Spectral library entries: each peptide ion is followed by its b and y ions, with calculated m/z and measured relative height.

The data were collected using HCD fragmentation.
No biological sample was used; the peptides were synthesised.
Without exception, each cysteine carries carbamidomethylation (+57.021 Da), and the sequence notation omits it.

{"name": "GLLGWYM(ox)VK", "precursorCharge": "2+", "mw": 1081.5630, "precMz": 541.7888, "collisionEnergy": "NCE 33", "mz": [147.113, 171.113, 246.181, 284.197, 341.218, 371.683, 393.217, 456.736, 527.298, 556.280, 742.359, 799.381, 912.465], "height": [7, 33, 6, 6, 3, 4, 16, 4, 1, 37, 25, 100, 24], "ann": ["y1", "b2", "y2", "b3", "b4", "y5^2", "y3", "y7^2", "b5", "y4", "y5", "y6", "y7"]}

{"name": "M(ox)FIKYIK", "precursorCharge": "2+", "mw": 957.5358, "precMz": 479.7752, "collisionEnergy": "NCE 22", "mz": [147.113, 260.197, 295.111, 350.180, 406.257, 408.195, 423.260, 536.290, 551.355, 664.439, 699.353, 811.508, 812.438], "height": [93, 16, 35, 2, 3, 44, 26, 5, 36, 70, 33, 22, 100], "ann": ["y1", "y2", "b2", "b5^2", "y6^2", "b3", "y3", "b4", "y4", "y5", "b5", "y6", "b6"]}

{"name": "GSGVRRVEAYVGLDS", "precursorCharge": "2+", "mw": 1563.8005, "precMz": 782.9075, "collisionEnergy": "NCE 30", "mz": [106.050, 221.077, 334.161, 391.182, 421.236, 456.754, 457.252, 490.251, 538.286, 587.820, 613.353, 616.331, 672.873, 682.370, 710.881, 712.421, 724.351, 730.386, 841.464], "height": [1, 4, 1, 1, 6, 2, 2, 2, 5, 6, 1, 5, 9, 2, 1, 2, 1, 100, 2], "ann": ["y1", "y2", "y3", "y4", "b8^2", "b9^2", "b5", "y5", "b10^2", "b11^2", "b6", "b12^2", "b13^2", "y12^2", "y13^2", "b7", "y7", "b14^2", "b8"]}

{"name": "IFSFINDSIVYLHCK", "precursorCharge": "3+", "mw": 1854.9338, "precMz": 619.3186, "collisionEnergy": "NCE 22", "mz": [147.113, 261.160, 307.143, 348.192, 360.679, 410.213, 444.202, 466.755, 495.260, 510.271, 557.286, 567.784, 608.344, 624.806, 681.348, 720.350, 754.882, 775.406, 798.398, 819.418, 871.932, 924.446, 932.502, 1019.534, 1037.530, 1134.561, 1248.604, 1361.688], "height": [1, 14, 1, 2, 1, 1, 1, 1, 1, 1, 1, 1, 1, 4, 9, 3, 10, 1, 100, 3, 21, 1, 1, 1, 1, 1, 1, 1], "ann": ["y1", "b2", "y2", "b3", "y5^2", "y6^2", "y3", "y7^2", "b4", "y8^2", "y4", "y9^2", "b5", "y10^2", "y11^2", "y5", "y12^2", "b13^2", "y13^2", "y6", "y14^2", "b8", "y7", "y8", "b9", "y9", "y10", "y11"]}

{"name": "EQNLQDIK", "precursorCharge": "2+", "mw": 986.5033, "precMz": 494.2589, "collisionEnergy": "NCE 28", "mz": [147.113, 258.108, 260.197, 365.708, 372.151, 375.224, 429.738, 503.282, 616.366, 730.409], "height": [48, 15, 63, 3, 2, 54, 2, 75, 40, 100], "ann": ["y1", "b2", "y2", "y6^2", "b3", "y3", "y7^2", "y4", "y5", "y6"]}

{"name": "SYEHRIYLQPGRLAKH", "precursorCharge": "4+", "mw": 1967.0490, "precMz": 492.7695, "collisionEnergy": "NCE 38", "mz": [156.077, 251.103, 284.172, 312.701, 337.156, 355.209, 380.145, 389.738, 393.698, 468.293, 475.230, 484.625, 510.309, 517.204, 530.311, 531.772, 573.325, 591.841, 595.801, 624.394, 627.680, 673.305, 726.433, 750.889, 778.468, 794.963, 906.527, 949.453, 1019.611, 1062.537, 1190.595], "height": [100, 9, 1, 1, 6, 1, 1, 5, 3, 1, 3, 1, 1, 1, 5, 1, 5, 1, 1, 9, 1, 4, 11, 1, 24, 1, 2, 2, 1, 1, 1], "ann": ["y1", "b2", "y2", "y5^2", "b5^2", "y3", "b3", "y7^2", "b6^2", "y4", "b7^2", "y12^3", "y9^2", "b4", "y13^3", "b8^2", "y14^3", "y10^2", "b9^2", "y5", "y15^3", "b5", "y12^2", "b12^2", "y7", "y13^2", "y8", "b7", "y9", "b8", "b9"]}

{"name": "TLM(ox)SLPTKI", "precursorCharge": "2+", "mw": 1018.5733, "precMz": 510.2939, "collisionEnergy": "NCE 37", "mz": [132.102, 215.139, 229.652, 260.197, 361.245, 362.174, 403.228, 449.206, 458.297, 459.770, 562.291, 571.381, 658.413, 805.449], "height": [5, 26, 2, 43, 12, 6, 1, 5, 100, 1, 1, 9, 13, 19], "ann": ["y1", "b2", "y4^2", "y2", "y3", "b3", "y7^2", "b4", "y4", "y8^2", "b5", "y5", "y6", "y7"]}

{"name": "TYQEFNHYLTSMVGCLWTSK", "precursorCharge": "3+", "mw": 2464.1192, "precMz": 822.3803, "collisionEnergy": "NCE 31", "mz": [147.113, 234.145, 265.118, 335.193, 393.177, 397.697, 521.272, 542.230, 584.778, 598.772, 634.356, 649.296, 669.288, 794.387, 851.408, 920.390, 950.476, 1036.982, 1081.517, 1083.453, 1101.011, 1168.549, 1196.537, 1269.597, 1297.585, 1382.681, 1384.617], "height": [11, 15, 24, 28, 10, 3, 28, 4, 11, 7, 12, 3, 2, 17, 100, 8, 47, 3, 15, 13, 6, 18, 10, 15, 3, 7, 8], "ann": ["y1", "y2", "b2", "y3", "b3", "y6^2", "y4", "b8^2", "y10^2", "b9^2", "y5", "b10^2", "b5", "y6", "y7", "b7", "y8", "y17^2", "y9", "b8", "y18^2", "y10", "b9", "y11", "b10", "y12", "b11"]}

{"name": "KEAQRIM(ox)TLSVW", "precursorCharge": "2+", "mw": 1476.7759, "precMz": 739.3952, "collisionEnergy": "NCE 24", "mz": [205.097, 258.145, 304.166, 329.182, 391.198, 437.234, 457.241, 487.758, 504.282, 544.300, 587.816, 610.826, 613.342, 637.350, 726.426, 752.365, 873.461, 974.509, 1021.550, 1087.593, 1174.625, 1220.646, 1273.693, 1349.688], "height": [20, 1, 12, 1, 3, 1, 1, 3, 1, 22, 39, 1, 2, 100, 4, 1, 4, 1, 1, 7, 5, 4, 5, 3], "ann": ["y1", "b2", "y2", "b3", "y3", "b7^2", "b4", "b8^2", "y4", "b9^2", "b10^2", "y10^2", "b5", "b11^2", "b6", "y6", "b7", "b8", "y8", "b9", "b10", "y10", "b11", "y11"]}

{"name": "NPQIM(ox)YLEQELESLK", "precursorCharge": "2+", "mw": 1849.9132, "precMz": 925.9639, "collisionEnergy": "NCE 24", "mz": [147.113, 212.103, 260.197, 340.162, 347.229, 453.246, 476.271, 589.356, 600.281, 699.845, 718.398, 756.387, 763.344, 820.416, 846.457, 868.942, 876.428, 975.499, 1005.471, 1088.583, 1133.530, 1251.647, 1262.572, 1375.656, 1398.682, 1504.699, 1511.766, 1591.731, 1639.825], "height": [11, 10, 7, 55, 30, 39, 19, 13, 23, 4, 10, 2, 12, 19, 21, 100, 14, 39, 8, 29, 5, 36, 7, 4, 65, 6, 30, 2, 6], "ann": ["y1", "b2", "y2", "b3", "y3", "b4", "y4", "y5", "b5", "y11^2", "y6", "y12^2", "b6", "y13^2", "y7", "y14^2", "b7", "y8", "b8", "y9", "b9", "y10", "b10", "b11", "y11", "b12", "y12", "b13", "y13"]}

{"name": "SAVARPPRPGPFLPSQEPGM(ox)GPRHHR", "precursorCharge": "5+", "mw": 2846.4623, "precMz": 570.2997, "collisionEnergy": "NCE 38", "mz": [159.076, 175.119, 258.145, 312.178, 329.182, 354.179, 380.210, 418.248, 449.237, 453.727, 482.238, 485.283, 495.286, 501.241, 530.765, 543.812, 595.286, 617.346, 659.315, 673.888, 702.831, 722.415, 751.357, 765.931, 829.960, 835.490, 840.436, 894.481], "height": [11, 50, 9, 7, 3, 16, 8, 4, 7, 2, 10, 18, 33, 7, 100, 4, 17, 100, 10, 94, 14, 3, 9, 19, 15, 4, 3, 5], "ann": ["b2", "y1", "b3", "y2", "b4", "y9^3", "y6^2", "b8^2", "y3", "y7^2", "y8^2", "b5", "b10^2", "y13^3", "y9^2", "b11^2", "y10^2", "b12^2", "y11^2", "b13^2", "y12^2", "b14^2", "y13^2", "b15^2", "b16^2", "b8", "y22^3", "b17^2"]}

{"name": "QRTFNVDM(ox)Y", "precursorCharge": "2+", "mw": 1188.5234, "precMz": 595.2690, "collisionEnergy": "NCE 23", "mz": [182.081, 285.167, 324.167, 329.117, 373.701, 386.215, 431.214, 444.144, 504.732, 533.283, 543.212, 647.326, 657.255, 746.394, 861.421, 905.371, 1008.457, 1061.472], "height": [50, 9, 3, 56, 4, 3, 53, 42, 100, 14, 10, 28, 9, 80, 91, 8, 51, 3], "ann": ["y1", "b2", "b5^2", "y2", "b6^2", "b3", "b7^2", "y3", "b8^2", "b4", "y4", "b5", "y5", "b6", "b7", "y7", "b8", "y8"]}